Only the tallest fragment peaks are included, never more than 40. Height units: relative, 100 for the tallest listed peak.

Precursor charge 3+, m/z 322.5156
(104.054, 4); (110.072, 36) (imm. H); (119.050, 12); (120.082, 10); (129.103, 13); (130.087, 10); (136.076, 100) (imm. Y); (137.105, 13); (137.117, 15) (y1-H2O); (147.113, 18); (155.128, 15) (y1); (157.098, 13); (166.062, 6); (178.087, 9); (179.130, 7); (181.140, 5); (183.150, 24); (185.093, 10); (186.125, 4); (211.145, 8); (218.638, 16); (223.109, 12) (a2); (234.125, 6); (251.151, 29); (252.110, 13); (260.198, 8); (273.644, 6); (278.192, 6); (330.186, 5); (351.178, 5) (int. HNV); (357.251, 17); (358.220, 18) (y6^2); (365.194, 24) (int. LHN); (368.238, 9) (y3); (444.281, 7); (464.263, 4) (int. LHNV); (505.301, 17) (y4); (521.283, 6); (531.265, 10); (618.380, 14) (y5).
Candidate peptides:
#1 YSPLHNVK[+8.0142]: 0.99
Theoretical neutral mass: 964.5222 Da
Precursor error: +2.9 ppm
Explained intensity: 48%
Bonds covered: 5 of 7
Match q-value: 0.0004
From protein: Prolyl endopeptidase (PREP, P48147)
Location: 614-621
Species: Homo sapiens
Order not shown by the fragments: Y1-S2, N6-V7

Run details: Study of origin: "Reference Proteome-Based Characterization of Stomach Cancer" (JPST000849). Source species: Homo sapiens. Sample details: strain: SNU-16; material: cells; health: stomach cancer; fraction: fraction 6. The digestion used trypsin. Fragmentation was carried out by HCD, with Q Exactive as the instrument.